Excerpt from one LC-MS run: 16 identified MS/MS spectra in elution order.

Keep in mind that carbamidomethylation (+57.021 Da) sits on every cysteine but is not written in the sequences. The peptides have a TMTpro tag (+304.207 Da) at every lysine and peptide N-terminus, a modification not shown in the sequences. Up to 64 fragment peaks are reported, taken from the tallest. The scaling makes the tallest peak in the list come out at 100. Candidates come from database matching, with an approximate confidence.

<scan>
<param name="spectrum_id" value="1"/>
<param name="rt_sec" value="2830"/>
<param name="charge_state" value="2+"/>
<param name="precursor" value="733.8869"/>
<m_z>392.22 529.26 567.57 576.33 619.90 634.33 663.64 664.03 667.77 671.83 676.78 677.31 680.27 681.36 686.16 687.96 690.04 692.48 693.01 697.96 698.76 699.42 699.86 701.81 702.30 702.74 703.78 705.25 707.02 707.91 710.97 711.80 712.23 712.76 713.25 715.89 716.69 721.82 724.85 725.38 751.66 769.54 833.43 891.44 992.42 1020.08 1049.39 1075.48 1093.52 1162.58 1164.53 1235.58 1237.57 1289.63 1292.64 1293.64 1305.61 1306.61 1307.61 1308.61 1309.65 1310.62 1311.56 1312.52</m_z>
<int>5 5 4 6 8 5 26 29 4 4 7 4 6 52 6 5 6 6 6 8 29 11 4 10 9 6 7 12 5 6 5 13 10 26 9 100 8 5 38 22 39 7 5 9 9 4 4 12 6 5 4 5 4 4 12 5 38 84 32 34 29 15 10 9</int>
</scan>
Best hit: SGANAWTTAQR - probable
Calculated mass: 1465.7598 Da; Precursor mass error: -0.4 ppm; From protein: Putative secreted protein (KY5_2415, A0A291Q7G2)
Peak identities: b1 = 392.22; y5 = 576.33; b4 = 634.33; a5 = 677.31; b5 = 705.25; prec-H2O 2+ = 724.85; y7 = 833.43; b6 = 891.44; b7 = 992.42; y10 = 1075.48; b8 = 1093.52; b9 = 1164.53; b10 = 1292.64; b10 isotope = 1293.64

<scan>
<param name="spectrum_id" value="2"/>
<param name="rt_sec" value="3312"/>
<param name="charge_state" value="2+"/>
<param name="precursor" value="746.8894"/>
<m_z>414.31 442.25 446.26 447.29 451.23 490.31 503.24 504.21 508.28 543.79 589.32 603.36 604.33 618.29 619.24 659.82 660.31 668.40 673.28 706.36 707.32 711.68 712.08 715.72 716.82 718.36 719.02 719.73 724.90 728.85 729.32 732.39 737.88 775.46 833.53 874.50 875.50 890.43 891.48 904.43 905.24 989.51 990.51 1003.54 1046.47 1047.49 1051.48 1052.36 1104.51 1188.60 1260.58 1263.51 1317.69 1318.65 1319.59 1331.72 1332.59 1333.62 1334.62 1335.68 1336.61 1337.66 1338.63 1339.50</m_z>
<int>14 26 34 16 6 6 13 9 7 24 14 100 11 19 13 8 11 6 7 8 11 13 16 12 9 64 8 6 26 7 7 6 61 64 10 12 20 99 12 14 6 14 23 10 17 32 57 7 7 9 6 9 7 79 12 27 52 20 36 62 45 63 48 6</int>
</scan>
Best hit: HFADDLTVDR - secure
Calculated mass: 1491.7642 Da; Precursor mass error: +0.0 ppm; From protein: Electron transfer flavoprotein subunit beta (KY5_0897c, A0A291Q352)
Peak identities: a1 = 414.31; b1 = 442.25; y4 = 490.31; b2 = 589.32; y5 = 603.36; y5 isotope = 604.33; b9 2+ = 659.82; b3 = 660.31; y6 = 718.36; prec-H2O 2+ = 737.88; b4 = 775.46; y7 = 833.53; b5 = 890.43; b5 isotope = 891.48; y8 = 904.43; y8 isotope = 905.24; b6 = 1003.54; y9 = 1051.48; y9 isotope = 1052.36; b7 = 1104.51; b9 = 1318.65; b9 isotope = 1319.59

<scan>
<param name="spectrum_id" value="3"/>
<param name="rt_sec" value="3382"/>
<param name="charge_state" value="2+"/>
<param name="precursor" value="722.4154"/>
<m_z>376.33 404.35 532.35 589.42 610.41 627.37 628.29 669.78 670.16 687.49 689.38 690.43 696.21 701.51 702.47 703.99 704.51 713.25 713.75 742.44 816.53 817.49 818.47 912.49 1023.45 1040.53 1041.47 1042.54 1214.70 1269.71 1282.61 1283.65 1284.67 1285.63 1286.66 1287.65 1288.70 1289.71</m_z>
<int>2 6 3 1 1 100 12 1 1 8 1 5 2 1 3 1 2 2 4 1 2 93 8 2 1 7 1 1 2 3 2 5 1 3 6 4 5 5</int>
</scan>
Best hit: VQGLDPQQVR - secure
Calculated mass: 1442.8166 Da; Precursor mass error: -0.3 ppm; From protein: Thioredoxin domain-containing protein EC-YbbN (KY5_5545, A0A291QGI2)
Peak identities: a1 = 376.33; b1 = 404.35; b2 = 532.35; b3 = 589.42; y5 = 627.37; y5 isotope = 628.29; b4 = 702.47; b5 = 817.49; b5 isotope = 818.47; y8 = 912.49; y9 = 1040.53; y9 isotope = 1041.47; b9 = 1269.71

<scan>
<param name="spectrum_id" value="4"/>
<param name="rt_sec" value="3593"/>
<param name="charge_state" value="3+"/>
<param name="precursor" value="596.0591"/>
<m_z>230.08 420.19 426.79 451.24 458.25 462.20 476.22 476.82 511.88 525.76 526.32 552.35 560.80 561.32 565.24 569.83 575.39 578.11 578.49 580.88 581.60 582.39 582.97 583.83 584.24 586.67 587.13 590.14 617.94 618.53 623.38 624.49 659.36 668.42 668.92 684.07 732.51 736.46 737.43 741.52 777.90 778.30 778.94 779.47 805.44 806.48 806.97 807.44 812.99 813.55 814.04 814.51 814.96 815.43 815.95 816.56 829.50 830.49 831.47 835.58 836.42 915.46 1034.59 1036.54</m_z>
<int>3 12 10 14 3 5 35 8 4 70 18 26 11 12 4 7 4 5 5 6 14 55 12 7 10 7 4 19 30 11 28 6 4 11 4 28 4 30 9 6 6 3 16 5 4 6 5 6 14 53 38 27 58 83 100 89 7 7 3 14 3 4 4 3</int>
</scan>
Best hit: DKVVLATK - secure
Calculated mass: 1785.1546 Da; Precursor mass error: +0.5 ppm
Peak identities: b1 = 420.19; b2 2+ = 426.79; y1 = 451.24; b3 2+ = 476.22; b4 2+ = 525.76; y2 = 552.35; b5 2+ = 582.39; prec-H2O 3+ = 590.14; b6 2+ = 617.94; y3 = 623.38; y3 isotope = 624.49; b7 2+ = 668.42; y7 2+ = 684.07; y4 = 736.46; y4 isotope = 737.43; y5 = 835.58; y5 isotope = 836.42

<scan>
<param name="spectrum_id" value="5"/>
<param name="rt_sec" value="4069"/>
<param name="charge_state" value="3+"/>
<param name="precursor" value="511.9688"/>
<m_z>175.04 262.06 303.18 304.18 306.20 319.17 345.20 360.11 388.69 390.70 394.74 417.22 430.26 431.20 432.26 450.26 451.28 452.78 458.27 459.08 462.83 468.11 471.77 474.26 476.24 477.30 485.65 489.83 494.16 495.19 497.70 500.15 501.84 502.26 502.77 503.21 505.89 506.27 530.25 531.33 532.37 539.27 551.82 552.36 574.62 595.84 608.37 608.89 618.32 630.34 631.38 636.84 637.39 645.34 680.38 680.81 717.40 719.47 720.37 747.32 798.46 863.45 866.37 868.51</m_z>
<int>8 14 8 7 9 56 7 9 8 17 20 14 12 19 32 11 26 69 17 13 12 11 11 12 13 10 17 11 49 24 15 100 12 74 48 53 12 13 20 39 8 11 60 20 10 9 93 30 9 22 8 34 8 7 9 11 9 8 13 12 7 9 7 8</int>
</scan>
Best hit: LSAEAGAVVIGSR - probable
Calculated mass: 1532.8847 Da; Precursor mass error: -0.1 ppm; From protein: Universal stress protein family (KY5_7544c, A0A291QLY5)
Peak identities: y1 = 175.04; y2 = 262.06; y3 = 319.17; b5 2+ = 388.69; b6 2+ = 417.22; y4 = 432.26; b7 2+ = 452.78; b8 2+ = 502.26; y5 = 531.33; y5 isotope = 532.37; b9 2+ = 551.82; b10 2+ = 608.37; y6 = 630.34; y6 isotope = 631.38; b11 2+ = 636.84; b12 2+ = 680.38

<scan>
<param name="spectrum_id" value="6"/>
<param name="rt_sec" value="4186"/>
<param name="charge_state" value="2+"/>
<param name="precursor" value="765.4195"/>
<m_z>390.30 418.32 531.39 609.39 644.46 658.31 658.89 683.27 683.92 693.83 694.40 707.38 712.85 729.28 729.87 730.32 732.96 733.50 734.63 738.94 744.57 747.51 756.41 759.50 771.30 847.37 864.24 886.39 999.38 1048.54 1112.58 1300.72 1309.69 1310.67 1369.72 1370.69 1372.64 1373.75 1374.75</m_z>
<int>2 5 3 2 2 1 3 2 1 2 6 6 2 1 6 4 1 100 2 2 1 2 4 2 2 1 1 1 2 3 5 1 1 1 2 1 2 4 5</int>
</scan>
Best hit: IIIDTYGGM(+15.99)AR - probable
Calculated mass: 1528.8244 Da; Precursor mass error: +0.0 ppm; From protein: S-adenosylmethionine synthase (metK, A0ABY3WMX8)
Peak identities: a1 = 390.30; b1 = 418.32; b2 = 531.39; b3 = 644.46; prec-H2O 2+ = 756.41; b4 = 759.50; y7 = 771.30; y9 = 999.38; y10 = 1112.58

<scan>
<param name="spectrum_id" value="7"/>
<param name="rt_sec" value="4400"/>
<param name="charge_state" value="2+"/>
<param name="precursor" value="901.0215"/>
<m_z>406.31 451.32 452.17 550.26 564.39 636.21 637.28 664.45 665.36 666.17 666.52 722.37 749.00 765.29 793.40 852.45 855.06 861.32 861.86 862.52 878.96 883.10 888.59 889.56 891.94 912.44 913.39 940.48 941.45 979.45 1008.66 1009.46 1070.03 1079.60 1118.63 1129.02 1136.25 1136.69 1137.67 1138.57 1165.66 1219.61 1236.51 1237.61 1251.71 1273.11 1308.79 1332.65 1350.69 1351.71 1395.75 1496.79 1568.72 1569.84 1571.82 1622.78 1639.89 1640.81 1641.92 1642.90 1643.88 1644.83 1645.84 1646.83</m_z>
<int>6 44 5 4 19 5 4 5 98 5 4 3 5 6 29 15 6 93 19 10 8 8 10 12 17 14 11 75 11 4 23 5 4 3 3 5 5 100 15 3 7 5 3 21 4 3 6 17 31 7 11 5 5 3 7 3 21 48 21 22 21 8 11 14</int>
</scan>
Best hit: TSGDGAFPVTIK - secure
Calculated mass: 1800.0278 Da; Precursor mass error: +0.3 ppm; From protein: Putative ABC transporter, periplasmic iron-siderophore binding protein (KY5_7488c, A0A291QLW3)
Peak identities: b1 = 406.31; y1 = 451.32; y1 isotope = 452.17; b3 = 550.26; y2 = 564.39; b4 or y3 = 665.36; b5 = 722.37; b6 = 793.40; prec-H2O 2+ = 891.94; a7 = 912.44; b7 = 940.48; b7 isotope = 941.45; y6 = 1008.66; y6 isotope = 1009.46; y7 = 1079.60; y8 = 1136.69; y8 isotope = 1137.67; b10-H2O = 1219.61; b10 = 1237.61; y9 = 1251.71; y10 = 1308.79; b11-H2O = 1332.65; b11 = 1350.69; b11 isotope = 1351.71; y11 = 1395.75

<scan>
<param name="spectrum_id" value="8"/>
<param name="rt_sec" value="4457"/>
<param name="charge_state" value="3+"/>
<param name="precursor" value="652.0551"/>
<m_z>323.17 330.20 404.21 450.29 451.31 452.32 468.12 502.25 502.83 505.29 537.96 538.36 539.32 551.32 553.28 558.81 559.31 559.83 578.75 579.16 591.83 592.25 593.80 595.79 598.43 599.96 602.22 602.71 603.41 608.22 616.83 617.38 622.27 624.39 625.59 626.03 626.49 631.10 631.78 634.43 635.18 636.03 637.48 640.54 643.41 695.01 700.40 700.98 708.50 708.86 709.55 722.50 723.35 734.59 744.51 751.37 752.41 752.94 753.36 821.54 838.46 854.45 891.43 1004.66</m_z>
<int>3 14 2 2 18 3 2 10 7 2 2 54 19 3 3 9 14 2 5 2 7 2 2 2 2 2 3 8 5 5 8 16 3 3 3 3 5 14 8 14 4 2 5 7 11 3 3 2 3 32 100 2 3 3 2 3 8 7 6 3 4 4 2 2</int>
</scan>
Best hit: ALQSEGLLSNVSK - secure
Calculated mass: 1953.1392 Da; Precursor mass error: +2.2 ppm; From protein: GntR-family transcriptional regulator DevA, required for proper development (KY5_3776c, A0A291QBE5)
Peak identities: y1 = 451.31; y1 isotope = 452.32; b7 2+ = 502.25; y2 = 538.36; y2 isotope = 539.32; b8 2+ = 559.31; y9-H2O 2+ = 616.83; b3 = 617.38; y9 2+ = 626.03; y3 = 637.48; b11 2+ = 708.86; y4 = 751.37; b12 2+ = 752.41; y5 = 838.46

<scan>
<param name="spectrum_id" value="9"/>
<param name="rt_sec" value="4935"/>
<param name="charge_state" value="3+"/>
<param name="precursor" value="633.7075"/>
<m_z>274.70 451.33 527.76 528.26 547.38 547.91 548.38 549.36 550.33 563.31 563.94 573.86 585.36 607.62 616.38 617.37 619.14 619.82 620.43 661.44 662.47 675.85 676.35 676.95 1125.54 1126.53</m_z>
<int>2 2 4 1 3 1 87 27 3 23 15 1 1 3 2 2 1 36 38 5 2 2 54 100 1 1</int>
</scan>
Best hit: YEGLTDAALLPK - probable
Calculated mass: 1898.1010 Da; Precursor mass error: -0.2 ppm; From protein: Regulatory protein (KY5_0675, A0A291Q2E2)
Peak identities: y1 = 451.33; b7 2+ = 527.76; y2 = 548.38; y2 isotope = 549.36; b8 2+ = 563.31; b9 2+ = 619.82; y3 = 661.44; y3 isotope = 662.47; b10 2+ = 676.35; b8 = 1125.54

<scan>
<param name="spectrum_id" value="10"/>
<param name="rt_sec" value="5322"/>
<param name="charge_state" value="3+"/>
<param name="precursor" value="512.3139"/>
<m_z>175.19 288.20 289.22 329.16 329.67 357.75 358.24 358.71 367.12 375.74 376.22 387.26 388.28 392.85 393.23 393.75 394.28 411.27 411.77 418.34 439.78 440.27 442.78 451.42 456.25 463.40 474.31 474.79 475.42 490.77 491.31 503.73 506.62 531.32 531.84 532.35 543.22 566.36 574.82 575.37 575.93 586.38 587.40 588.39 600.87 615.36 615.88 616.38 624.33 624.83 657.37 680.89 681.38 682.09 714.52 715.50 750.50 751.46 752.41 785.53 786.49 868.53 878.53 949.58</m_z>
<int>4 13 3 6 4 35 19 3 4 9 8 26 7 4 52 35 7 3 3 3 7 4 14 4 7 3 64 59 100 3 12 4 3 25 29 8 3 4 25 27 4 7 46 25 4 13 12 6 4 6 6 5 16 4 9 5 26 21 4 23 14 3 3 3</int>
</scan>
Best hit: LPAAGAYLSVLR - secure
Calculated mass: 1533.9204 Da; Precursor mass error: -0.3 ppm
Peak identities: y1 = 175.19; y2 = 288.20; b5 2+ = 357.75; y6 2+ = 375.74; y3 = 387.26; y3 isotope = 388.28; b6 2+ = 393.23; y7 2+ = 411.27; b1 = 418.34; y8 2+ = 439.78; y4 = 474.31; b7 2+ = 474.79; y9 2+ = 475.42; b8 2+ = 531.32; b9 2+ = 574.82; b3 = 586.38; y5 = 587.40; b10-H2O 2+ = 615.36; b4 = 657.37; b11 2+ = 681.38; b5 = 714.52; b5 isotope = 715.50; y6 = 750.50; b6 = 785.53; b6 isotope = 786.49; y8 = 878.53; y9 = 949.58

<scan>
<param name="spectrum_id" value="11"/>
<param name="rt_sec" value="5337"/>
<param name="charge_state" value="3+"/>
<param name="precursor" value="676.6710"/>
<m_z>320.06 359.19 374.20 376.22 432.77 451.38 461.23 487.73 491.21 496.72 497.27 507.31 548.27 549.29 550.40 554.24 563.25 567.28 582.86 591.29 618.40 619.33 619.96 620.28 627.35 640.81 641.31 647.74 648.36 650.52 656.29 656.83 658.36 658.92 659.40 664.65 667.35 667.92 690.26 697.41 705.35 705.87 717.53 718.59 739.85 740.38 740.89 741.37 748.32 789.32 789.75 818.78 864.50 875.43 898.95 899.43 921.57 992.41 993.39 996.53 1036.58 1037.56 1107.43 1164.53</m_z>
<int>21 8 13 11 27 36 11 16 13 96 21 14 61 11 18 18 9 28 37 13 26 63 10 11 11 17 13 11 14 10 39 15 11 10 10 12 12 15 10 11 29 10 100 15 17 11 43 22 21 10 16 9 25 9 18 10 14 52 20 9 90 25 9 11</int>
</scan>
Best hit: VDVVFGDPFEAGDGSGR - secure
Calculated mass: 2026.9921 Da; Precursor mass error: -0.4 ppm; From protein: 1-acyl-sn-glycerol-3-phosphate acyltransferase (KY5_1656c, A0A291Q5F7)
Peak identities: y4-NH3 = 359.19; y4 = 376.22; y5 = 491.21; y10 2+ = 496.72; y6 = 548.27; y6 isotope = 549.29; y11 2+ = 554.24; b8 2+ = 567.28; y12 2+ = 582.86; b3 = 618.40; y7 = 619.33; b9 2+ = 640.81; y13 2+ = 656.29; b10 2+ = 705.35; b4 = 717.53; b4 isotope = 718.59; b11 2+ = 740.89; y8 = 748.32; b5 = 864.50; b15 2+ = 898.95; b6 = 921.57; y10 = 992.41; y10 isotope = 993.39; b7 = 1036.58; b7 isotope = 1037.56; y11 = 1107.43; y12 = 1164.53

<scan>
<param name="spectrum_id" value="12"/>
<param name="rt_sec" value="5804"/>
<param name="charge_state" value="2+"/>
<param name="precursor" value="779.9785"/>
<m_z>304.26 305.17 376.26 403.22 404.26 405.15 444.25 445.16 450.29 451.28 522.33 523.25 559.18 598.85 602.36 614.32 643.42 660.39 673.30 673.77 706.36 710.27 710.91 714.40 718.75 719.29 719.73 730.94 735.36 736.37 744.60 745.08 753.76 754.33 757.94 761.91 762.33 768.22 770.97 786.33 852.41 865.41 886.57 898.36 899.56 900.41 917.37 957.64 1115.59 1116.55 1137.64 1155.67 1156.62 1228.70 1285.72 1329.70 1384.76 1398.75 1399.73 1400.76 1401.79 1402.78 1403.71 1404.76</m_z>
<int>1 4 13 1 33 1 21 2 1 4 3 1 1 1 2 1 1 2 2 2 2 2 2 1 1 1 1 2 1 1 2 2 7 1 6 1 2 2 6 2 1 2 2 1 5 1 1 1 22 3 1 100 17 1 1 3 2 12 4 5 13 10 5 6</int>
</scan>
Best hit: VPTAILTDLGVR - secure
Calculated mass: 1557.9415 Da; Precursor mass error: +0.6 ppm; From protein: Uncharacterized protein (KY5_4996, A0A291QEV6)
Peak identities: a1 = 376.26; b1 = 404.26; b1 isotope = 405.15; y4 = 444.25; y4 isotope = 445.16; b4 = 673.30; prec-H2O 2+ = 770.97; b5 = 786.33; b6 = 899.56; b6 isotope = 900.41; b8 = 1115.59; b8 isotope = 1116.55; y11 = 1155.67; y11 isotope = 1156.62; b11 = 1384.76

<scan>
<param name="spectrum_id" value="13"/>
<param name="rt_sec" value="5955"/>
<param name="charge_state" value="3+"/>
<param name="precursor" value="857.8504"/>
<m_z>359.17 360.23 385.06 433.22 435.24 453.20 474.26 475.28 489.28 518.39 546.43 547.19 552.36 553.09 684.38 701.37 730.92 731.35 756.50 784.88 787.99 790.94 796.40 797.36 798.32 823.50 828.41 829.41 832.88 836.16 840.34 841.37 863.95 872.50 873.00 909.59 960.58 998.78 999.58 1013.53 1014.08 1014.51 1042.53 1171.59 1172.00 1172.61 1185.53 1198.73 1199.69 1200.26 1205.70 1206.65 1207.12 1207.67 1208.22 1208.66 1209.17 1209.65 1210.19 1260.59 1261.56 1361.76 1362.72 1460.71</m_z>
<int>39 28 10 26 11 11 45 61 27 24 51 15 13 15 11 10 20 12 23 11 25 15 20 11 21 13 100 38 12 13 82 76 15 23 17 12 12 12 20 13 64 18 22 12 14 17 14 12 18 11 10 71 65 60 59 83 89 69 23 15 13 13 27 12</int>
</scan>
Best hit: AGIPLIEIVTKPIEGAGER - secure
Calculated mass: 2570.5293 Da; Precursor mass error: +0.0 ppm; From protein: Aspartyl/glutamyl-tRNA(Asn/Gln) amidotransferase subunit B (gatB, A0A291QGN3)
Peak identities: b2 = 433.22; y5 = 489.28; a3 = 518.39; b3 = 546.43; y11 2+ = 730.92; y7 = 731.35; b5 = 756.50; y8 = 828.41; y8 isotope = 829.41; b11 2+ = 872.50; y16 2+ = 1014.08; b18 2+ = 1199.69; y9 = 1260.59; y9 isotope = 1261.56; y10 = 1361.76; y11 = 1460.71

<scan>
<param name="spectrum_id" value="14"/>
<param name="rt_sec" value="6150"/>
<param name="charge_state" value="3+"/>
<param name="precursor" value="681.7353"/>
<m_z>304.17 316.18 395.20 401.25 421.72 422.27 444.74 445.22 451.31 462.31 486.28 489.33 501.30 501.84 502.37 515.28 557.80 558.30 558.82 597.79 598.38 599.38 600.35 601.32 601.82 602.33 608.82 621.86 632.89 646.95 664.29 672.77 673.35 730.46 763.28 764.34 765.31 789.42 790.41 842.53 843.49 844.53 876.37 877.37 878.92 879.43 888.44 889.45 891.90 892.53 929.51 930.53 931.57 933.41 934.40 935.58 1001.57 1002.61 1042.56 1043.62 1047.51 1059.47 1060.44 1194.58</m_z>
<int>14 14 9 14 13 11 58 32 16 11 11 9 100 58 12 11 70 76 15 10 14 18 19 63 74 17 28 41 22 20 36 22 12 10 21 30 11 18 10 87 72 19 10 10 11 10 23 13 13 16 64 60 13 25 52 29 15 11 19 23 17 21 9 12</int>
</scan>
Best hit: ALGQDVLLSPMVNLIR - probable
Calculated mass: 2042.1883 Da; Precursor mass error: -2.1 ppm; From protein: Beta-glucosidase (KY5_1020c, A0A291Q3E8)
Peak identities: y3 = 401.25; y7 2+ = 421.72; b2 = 489.33; y4 = 515.28; b8 2+ = 558.30; b9 2+ = 601.82; b5 = 789.42; b5 isotope = 790.41; y7 = 842.53; b6 = 888.44; b6 isotope = 889.45; y8 = 929.51; b7 = 1001.57; b7 isotope = 1002.61; y9 = 1042.56

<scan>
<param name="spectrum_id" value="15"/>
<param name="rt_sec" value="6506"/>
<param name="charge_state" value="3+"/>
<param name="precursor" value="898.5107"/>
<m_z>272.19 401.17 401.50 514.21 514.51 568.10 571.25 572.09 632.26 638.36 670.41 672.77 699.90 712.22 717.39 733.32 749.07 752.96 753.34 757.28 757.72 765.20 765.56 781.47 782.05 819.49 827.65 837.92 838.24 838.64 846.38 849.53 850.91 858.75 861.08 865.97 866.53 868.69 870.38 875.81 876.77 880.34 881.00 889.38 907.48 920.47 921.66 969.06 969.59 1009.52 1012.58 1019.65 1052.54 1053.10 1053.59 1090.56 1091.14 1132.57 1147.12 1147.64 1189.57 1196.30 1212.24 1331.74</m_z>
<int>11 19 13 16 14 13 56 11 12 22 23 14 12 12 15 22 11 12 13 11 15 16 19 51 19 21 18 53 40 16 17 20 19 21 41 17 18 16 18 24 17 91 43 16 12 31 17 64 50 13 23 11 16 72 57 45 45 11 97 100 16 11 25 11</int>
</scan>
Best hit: YAVPLGITATAAAGLVYSVGIEPR - probable
Calculated mass: 2692.5124 Da; Precursor mass error: -0.8 ppm; From protein: Putative secreted protein (KY5_4328c, A0A291QCW4)
Peak identities: y2 = 272.19; y3 = 401.17; y4 = 514.21; y5 = 571.25; y5 isotope = 572.09; b3 = 638.36; y6 = 670.41; b12 2+ or b4-H2O = 717.39; b13 2+ = 753.34; y7 = 757.28; b14 2+ = 781.47; b15 2+ = 837.92; y17 2+ = 838.64; y8 = 920.47; y8 isotope = 921.66; b17 2+ = 969.06; b18 2+ = 1012.58; y9 = 1019.65; b19-H2O 2+ = 1053.10; b20 2+ = 1090.56; y10 = 1132.57; b21 2+ = 1147.64; y11 = 1189.57; y13 = 1331.74

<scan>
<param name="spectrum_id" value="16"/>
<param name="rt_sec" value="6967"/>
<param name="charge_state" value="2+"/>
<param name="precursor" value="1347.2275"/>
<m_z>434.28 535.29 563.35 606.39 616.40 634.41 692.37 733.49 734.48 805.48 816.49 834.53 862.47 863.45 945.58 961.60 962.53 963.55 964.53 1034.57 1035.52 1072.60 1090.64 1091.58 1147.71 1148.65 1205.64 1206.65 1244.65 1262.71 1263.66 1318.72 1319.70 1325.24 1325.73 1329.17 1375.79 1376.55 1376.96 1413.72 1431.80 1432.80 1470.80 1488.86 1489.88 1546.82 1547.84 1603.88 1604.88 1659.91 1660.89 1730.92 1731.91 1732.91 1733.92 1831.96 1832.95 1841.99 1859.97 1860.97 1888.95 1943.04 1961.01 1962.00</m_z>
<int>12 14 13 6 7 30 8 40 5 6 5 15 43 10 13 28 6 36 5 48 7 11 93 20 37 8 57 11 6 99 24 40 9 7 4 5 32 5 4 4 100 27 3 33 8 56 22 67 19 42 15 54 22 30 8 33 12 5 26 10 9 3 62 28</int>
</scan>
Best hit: ETVVTEALDLLDEVGLETVSTR - secure
Calculated mass: 2692.4343 Da; Precursor mass error: +2.3 ppm; From protein: Transcriptional regulator, TetR family (KY5_7556c, A0A291QM63)
Peak identities: b1 = 434.28; b2 = 535.29; y5 = 563.35; a3 = 606.39; b3-H2O = 616.40; b3 = 634.41; y6 = 692.37; b4 = 733.49; b4 isotope = 734.48; y7 = 805.48; b5-H2O = 816.49; b5 = 834.53; y8 = 862.47; y8 isotope = 863.45; b6-H2O = 945.58; y9 = 961.60; y9 isotope = 962.53; b6 = 963.55; b6 isotope = 964.53; b7 = 1034.57; b7 isotope = 1035.52; y10-H2O = 1072.60; y10 = 1090.64; y10 isotope = 1091.58; b8 = 1147.71; b8 isotope = 1148.65; y11 = 1205.64; y11 isotope = 1206.65; b9-H2O = 1244.65; b9 = 1262.71; b9 isotope = 1263.66; y12 = 1318.72; y12 isotope = 1319.70; b10 = 1375.79; y13-H2O = 1413.72; y13 = 1431.80; y13 isotope = 1432.80; b11-H2O = 1470.80; b11 = 1488.86; b11 isotope = 1489.88; y14 = 1546.82; y14 isotope = 1547.84; b12 = 1603.88; b12 isotope = 1604.88; y15 = 1659.91; y15 isotope = 1660.89; y16 = 1730.92; y16 isotope = 1731.91; b13 = 1732.91; b13 isotope = 1733.92; b14 = 1831.96; b14 isotope = 1832.95; y17-H2O = 1841.99; y17 = 1859.97; y17 isotope = 1860.97; b15 = 1888.95; y18-H2O = 1943.04; y18 = 1961.01; y18 isotope = 1962.00

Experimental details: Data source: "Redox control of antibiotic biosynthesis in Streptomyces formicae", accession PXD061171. The specimen is from Streptomyces formicae. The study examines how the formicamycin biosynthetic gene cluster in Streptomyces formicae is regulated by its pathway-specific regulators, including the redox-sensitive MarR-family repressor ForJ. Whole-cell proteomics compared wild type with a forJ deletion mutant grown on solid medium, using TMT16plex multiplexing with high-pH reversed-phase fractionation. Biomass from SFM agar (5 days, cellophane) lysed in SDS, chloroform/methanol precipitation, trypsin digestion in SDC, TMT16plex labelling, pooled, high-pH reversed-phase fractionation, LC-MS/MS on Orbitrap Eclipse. Experimental condition: material: whole-cell biomass; medium: SFM agar; time: 5 days growth. The peptides come from proteins digested with trypsin. Tandem mass spectra were obtained on Orbitrap Eclipse by means of CID fragmentation. Low-resolution MS/MS; allow 0.5 m/z on fragment masses.